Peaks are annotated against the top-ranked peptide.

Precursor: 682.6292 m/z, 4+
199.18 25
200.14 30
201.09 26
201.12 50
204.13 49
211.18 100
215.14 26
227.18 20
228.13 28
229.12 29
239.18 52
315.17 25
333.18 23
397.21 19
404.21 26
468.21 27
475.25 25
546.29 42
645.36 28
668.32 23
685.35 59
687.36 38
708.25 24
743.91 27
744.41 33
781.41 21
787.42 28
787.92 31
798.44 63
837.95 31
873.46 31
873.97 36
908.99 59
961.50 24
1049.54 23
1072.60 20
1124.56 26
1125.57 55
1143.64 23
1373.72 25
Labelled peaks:
204.13 → y2
333.18 → y3
404.21 → y4
475.25 → y5
546.29 → y6
645.36 → y7
1072.60 → y11
1143.64 → y12
1373.72 → y14
687.36 → y14^2
743.91 → y15^2
787.42 → y16^2
837.95 → y17^2
873.46 → y18^2
908.99 → y19^2
685.35 → b7
798.44 → b8
315.17 → y3-H2O
668.32 → b7-NH3
781.41 → b8-NH3
199.18 → II-CO internal
200.14 → LN-CO internal
201.09 → AE internal
201.12 → SL internal
215.14 → LT internal
227.18 → II internal
228.13 → LN internal
744.41 → y15^2 13C
787.92 → y16^2 13C
873.97 → y18^2 13C
Interpretation: LAESGLNIIAATSLTEAAEKVVAAAEGK (90%)
PTMs: none
Theoretical neutral mass: 2726.4702 Da
Precursor mass error: +6.4 ppm
Matched intensity: 72%
Bonds covered: 16 of 27
Taxon: Aliivibrio salmonicida
Precursor neutral mass: 2726.488 Da
Order taken from the database: L1-N7, T15-E16, A18-V21, G27-K28

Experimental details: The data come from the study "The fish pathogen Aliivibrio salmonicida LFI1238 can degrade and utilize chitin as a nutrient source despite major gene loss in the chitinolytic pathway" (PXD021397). Sample source (organism): Aliivibrio salmonicida LFI1238. The study tests whether the fish pathogen Aliivibrio salmonicida LFI1238 can degrade and use chitin despite gene decay in its chitinolytic pathway. Proteomics was done on cultures grown on beta-chitin as the sole carbon source, split into supernatant, cell pellet and substrate-bound fractions, to detect the chitinase and lytic polysaccharide monooxygenases. Conditions of this sample: strain: LFI1238; medium: minimal medium with 1% beta-chitin as sole carbon source; time: mid-exponential phase. Proteins were digested with trypsin. Acquisition: HCD on Q Exactive.